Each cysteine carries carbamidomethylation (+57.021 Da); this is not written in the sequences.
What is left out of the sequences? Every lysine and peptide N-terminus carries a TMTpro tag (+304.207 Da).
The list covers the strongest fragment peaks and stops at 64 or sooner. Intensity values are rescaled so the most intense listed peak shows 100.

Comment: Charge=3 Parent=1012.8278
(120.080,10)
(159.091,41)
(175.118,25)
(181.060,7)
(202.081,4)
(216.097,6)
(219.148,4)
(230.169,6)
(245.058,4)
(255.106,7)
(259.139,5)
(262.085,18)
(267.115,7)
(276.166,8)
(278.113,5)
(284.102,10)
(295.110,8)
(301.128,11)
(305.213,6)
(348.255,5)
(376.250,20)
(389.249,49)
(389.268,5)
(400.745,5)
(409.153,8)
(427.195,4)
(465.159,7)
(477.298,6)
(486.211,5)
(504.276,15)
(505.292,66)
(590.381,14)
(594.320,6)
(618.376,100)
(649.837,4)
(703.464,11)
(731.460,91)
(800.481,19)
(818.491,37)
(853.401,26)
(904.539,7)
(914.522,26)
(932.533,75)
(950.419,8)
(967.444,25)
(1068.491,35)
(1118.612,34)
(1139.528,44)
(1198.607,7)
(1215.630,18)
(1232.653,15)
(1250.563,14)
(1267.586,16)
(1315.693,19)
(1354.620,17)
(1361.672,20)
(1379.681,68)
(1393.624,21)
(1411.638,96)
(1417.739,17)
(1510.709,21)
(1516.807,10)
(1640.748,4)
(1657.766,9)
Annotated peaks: 120.080: F immonium, 159.091: W immonium, 175.118: y1, 202.081: int. SN, 216.097: int. SQ, 259.139: y2-17, 262.085: int. NM(+15.99), 267.115: int. M(+15.99)F-28, 276.166: y2, 278.113: int. NY, 295.110: int. M(+15.99)F, 301.128: int. NW, 305.213: tag ion, 348.255: a1, 376.250: b1, 389.249: y3, 409.153: int. NM(+15.99)F, 465.159: int. YGED, 477.298: a2, 504.276: y4, 505.292: b2, 590.381: a3, 618.376: b3, 703.464: a4, 731.460: b4, 800.481: b5-18, 818.491: b5, 853.401: y7, 904.539: a6, 914.522: b6-18, 932.533: b6, 950.419: y8-17, 967.444: y8, 1068.491: y9, 1118.612: b7, 1139.528: y10, 1215.630: b8-17, 1232.653: b8, 1250.563: y11-17, 1267.586: y11, 1315.693: b9-64, 1354.620: y12, 1361.672: b9-18, 1379.681: b9, 1393.624: y13-18, 1411.638: y13, 1510.709: y14, 1640.748: y15-17, 1657.766: y15
Candidates, best first:
1. AEILSNWNM(+15.99)FVGSQATNYGEDLTR (prob. 0.99)
Modified residues: oxidation on M9; Calculated mass: 3035.4619 Da; Precursor error: -0.1 ppm; Explained intensity: 92%; Source protein: Reticulocalbin-3 (Rcn3, Q8BH97); Taxon: Mus musculus; Observed mass: 3035.462 Da

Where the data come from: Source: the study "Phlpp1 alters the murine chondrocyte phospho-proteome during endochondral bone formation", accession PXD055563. The sample was obtained from Mus musculus. Experimental condition: material: chondrocytes; extract: total protein (unenriched); fraction: 11. The digesting enzyme was trypsin. These spectra were measured on Orbitrap Fusion Lumos.